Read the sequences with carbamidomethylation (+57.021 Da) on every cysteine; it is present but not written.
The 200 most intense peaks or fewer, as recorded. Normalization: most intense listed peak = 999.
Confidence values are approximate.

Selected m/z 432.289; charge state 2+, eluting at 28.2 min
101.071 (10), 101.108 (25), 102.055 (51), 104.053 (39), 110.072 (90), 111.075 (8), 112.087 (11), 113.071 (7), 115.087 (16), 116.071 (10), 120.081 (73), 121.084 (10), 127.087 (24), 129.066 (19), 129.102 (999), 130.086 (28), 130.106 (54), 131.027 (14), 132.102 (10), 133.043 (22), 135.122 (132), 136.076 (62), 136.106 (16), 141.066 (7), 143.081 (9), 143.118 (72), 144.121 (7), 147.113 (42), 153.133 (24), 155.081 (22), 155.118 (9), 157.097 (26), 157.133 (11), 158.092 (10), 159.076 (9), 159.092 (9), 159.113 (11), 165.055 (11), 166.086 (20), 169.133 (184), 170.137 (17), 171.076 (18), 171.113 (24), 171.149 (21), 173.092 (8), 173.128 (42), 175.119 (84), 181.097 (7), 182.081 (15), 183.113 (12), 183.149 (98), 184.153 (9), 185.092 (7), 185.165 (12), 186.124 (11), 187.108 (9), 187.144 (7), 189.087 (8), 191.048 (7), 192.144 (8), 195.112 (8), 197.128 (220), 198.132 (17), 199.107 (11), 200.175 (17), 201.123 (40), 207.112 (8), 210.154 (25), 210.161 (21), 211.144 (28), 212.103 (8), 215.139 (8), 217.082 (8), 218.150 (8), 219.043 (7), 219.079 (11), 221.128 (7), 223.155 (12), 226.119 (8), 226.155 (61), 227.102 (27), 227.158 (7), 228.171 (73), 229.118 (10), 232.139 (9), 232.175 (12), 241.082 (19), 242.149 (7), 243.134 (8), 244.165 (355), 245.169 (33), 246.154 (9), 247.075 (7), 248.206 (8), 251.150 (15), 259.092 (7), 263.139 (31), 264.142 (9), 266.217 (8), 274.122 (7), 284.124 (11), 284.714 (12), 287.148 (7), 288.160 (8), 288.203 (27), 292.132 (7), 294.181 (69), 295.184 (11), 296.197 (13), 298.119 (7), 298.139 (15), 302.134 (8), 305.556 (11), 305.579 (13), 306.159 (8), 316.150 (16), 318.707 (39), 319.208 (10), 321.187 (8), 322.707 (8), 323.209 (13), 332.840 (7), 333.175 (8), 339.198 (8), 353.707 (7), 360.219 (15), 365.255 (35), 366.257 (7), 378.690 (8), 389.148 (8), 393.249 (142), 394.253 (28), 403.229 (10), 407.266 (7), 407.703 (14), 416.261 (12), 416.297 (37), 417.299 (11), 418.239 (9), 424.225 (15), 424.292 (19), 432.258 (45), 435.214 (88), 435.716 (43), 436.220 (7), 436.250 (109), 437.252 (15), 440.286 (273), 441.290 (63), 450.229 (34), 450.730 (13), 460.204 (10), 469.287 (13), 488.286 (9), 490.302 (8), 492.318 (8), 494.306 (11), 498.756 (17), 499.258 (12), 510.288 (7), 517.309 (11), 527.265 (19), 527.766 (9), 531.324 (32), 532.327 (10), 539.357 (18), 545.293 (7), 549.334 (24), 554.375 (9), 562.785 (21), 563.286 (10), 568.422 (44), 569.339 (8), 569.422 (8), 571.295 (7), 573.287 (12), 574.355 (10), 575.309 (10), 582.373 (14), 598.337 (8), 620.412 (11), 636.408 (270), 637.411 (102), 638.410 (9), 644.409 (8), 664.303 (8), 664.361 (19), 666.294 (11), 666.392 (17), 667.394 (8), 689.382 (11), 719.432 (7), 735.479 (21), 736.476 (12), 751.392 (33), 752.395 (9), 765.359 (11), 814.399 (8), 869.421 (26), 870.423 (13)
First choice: KVPVPVPK (prob. 0.99)
Chemical formula: C42H74N10O9 | Calculated mass: 862.5640 Da | Matched intensity: 46% | Bond coverage: 6 of 7 | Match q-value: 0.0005 | Protein match: Titin (Ttn, A2ASS6) | Position in protein: 11098-11105 | Species: Mus musculus | Order not fixed by the main ion series: P5-V6
Fragment annotation: 101.108 a1, 129.102 y1-H2O, 130.086 y1-NH3, 130.106 y1-H2O isotope, 147.113 y1, 200.175 a2, 210.161 b2-H2O, 211.144 b2-NH3, 226.155 y2-H2O, 227.158 y2-H2O isotope, 228.171 b2, 244.165 y2, 245.169 y2 isotope, 294.181 PVP internal, 295.184 PVP internal isotope, 296.197 VPV internal, 318.707 y6²⁺, 319.208 y6²⁺ isotope, 393.249 VPVP internal, 394.253 VPVP internal isotope, 407.266 b4-NH3, 424.292 b4, 440.286 y4, 441.290 y4 isotope, 490.302 PVPVP internal, 539.357 y5, 620.412 b6, 636.408 y6, 637.411 y6 isotope, 638.410 y6 2nd isotope, 735.479 y7, 736.476 y7 isotope

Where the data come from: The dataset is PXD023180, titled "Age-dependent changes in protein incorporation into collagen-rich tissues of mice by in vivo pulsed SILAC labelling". The sample derives from Mus musculus. Conditions of this sample: treatment: pulsed SILAC heavy lysine diet. enzyme=trypsin. The method of fragmentation was HCD.